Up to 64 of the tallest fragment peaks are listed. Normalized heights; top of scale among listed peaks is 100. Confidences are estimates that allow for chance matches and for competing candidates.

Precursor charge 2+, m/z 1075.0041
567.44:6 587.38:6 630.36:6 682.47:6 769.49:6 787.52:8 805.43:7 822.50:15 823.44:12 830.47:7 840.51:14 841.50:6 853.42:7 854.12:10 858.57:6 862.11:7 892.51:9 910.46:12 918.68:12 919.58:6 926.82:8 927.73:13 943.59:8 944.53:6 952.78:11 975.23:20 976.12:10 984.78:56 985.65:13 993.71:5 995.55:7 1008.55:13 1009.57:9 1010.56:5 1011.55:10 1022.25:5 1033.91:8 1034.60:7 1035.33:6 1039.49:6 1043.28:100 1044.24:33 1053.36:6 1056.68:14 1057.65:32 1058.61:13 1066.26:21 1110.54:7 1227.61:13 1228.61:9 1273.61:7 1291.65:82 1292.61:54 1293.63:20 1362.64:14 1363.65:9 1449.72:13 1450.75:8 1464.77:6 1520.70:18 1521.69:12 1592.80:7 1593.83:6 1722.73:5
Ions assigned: 822.50 y6 | 1008.55 y8 | 1291.65 y11 | 1362.64 y12 | 1449.72 y13 | 1520.70 y14 | 1722.73 y16 | 862.11 y16^2+ | 918.68 y17^2+ | 975.23 y18^2+ | 787.52 b8 | 858.57 b9 | 1464.77 b15 | 1592.80 b16 | 984.78 b19^2+ | 805.43 y6-NH3 | 1273.61 y11-H2O | 682.47 b7-H2O | 769.49 b8-H2O | 840.51 b9-H2O | 995.55 b11-NH3 | 830.47 a9 | 1066.26 precursor-H2O^2+ | 1009.57 y8 M+1 | 1292.61 y11 M+1 | 1363.65 y12 M+1 | 1450.75 y13 M+1 | 1521.69 y14 M+1 | 1593.83 b16 M+1
Assignment: TVILSDASAPGEGEHKIM(ox)DY - very high
PTMs: oxidation on M18
Elemental formula: C92H145N23O34S
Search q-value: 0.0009
From protein: 5'-3' exoribonuclease 2 (XRN2, Q9H0D6)
Protein positions: 192-211
Organism: Homo sapiens
Precursor neutral mass: 2147.994 Da
Stretches of unproven order: T1-V2, S5-D6, P10-E12, G13-E14, I17-D19

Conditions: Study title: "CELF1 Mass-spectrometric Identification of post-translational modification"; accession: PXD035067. Sample species: Homo sapiens. Conditions of this sample: strain: MCF-10A; material: cells, GFP-CELF1 immunoprecipitate gel band; genotype: overexpression of GFP-tagged wild-type CELF1; extract: chymotrypsin digest. Enzyme: chymotrypsin. The instrument in this experiment was Orbitrap Fusion Lumos; ions were fragmented by CID. Expect fragment mass errors of up to 0.5 m/z.